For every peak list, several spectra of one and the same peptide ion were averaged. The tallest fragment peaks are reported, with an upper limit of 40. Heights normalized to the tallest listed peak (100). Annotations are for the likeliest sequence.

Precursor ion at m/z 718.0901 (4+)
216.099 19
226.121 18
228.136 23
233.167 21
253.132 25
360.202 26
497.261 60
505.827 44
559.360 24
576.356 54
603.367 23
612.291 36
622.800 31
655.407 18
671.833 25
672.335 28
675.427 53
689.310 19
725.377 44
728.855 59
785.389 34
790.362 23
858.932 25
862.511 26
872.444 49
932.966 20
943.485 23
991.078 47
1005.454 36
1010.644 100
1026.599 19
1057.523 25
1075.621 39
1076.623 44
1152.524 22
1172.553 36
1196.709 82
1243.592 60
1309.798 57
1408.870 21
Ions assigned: int SQ = 216.099; int IN = 228.136; y3 = 360.202; y4 = 497.261; y5 = 612.291; y12 2+ = 671.833; y12 2+ M+1 = 672.335; b7 = 689.310; y6 = 725.377; y13 2+ = 728.855; y14 2+ = 785.389; b8 = 790.362; y7 = 872.444; y16 2+ = 932.966; y8 = 943.485; b10 = 1005.454; y9 = 1057.523; b11 = 1152.524; y10 = 1172.553; y11 = 1243.592
ID: TADKDSATSQFF(+0.98)INVADNAFLDHGQR, almost certain
Modified residues: deamidation on F12
Chemical formula: C124H185N35O44
Intensity explained: 46%
Bond coverage: 16 of 25

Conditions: The sample under study is from Escherichia coli. These are HCD spectra.